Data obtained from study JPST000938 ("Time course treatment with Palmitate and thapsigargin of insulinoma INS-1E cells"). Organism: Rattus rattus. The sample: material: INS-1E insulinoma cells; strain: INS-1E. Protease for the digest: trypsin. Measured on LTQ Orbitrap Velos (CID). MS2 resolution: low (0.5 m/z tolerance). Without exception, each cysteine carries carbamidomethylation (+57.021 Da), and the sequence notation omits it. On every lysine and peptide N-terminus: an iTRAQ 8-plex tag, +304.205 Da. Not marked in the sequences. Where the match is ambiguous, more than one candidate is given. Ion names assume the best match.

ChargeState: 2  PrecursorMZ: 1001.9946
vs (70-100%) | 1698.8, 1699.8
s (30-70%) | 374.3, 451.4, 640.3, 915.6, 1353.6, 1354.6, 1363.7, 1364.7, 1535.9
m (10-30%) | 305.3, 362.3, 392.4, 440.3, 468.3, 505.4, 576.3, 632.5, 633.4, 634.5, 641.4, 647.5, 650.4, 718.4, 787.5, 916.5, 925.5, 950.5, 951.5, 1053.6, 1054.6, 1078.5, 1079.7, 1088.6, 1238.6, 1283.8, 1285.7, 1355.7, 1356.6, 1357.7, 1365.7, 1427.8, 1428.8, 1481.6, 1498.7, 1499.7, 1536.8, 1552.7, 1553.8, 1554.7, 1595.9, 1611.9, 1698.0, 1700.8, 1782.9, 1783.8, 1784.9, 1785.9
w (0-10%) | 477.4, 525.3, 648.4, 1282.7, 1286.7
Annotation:
mz,ion
440.3,a1
451.4,y1
468.3,b1
505.4,y2-NH3
525.3,b2
632.5,y3-H2O
633.4,y3-NH3
634.5,y3-NH3 isotope
640.3,b3
641.4,b3 isotope
650.4,y3
787.5,b4
915.6,b5
916.5,b5 isotope
925.5,y5
1078.5,b6
1079.7,b6 isotope
1088.6,y6
1238.6,b7
1353.6,b8
1354.6,b8 isotope
1363.7,y8
1364.7,y8 isotope
1481.6,b9
1535.9,y10
1536.8,y10 isotope
1552.7,b10
1553.8,b10 isotope
Proposed peptide: YGDFQYCDQAK (0.99)
Modifications: only the fixed ones | Elemental formula: C75[13C]14H131N21[15N]2O27S | Precursor error: +1.5 ppm | Cleavages seen: 10 of 10 | Protein match: E3 ubiquitin-protein ligase (Ubr2, D5MTH0) | Residues whose order the peaks leave open: none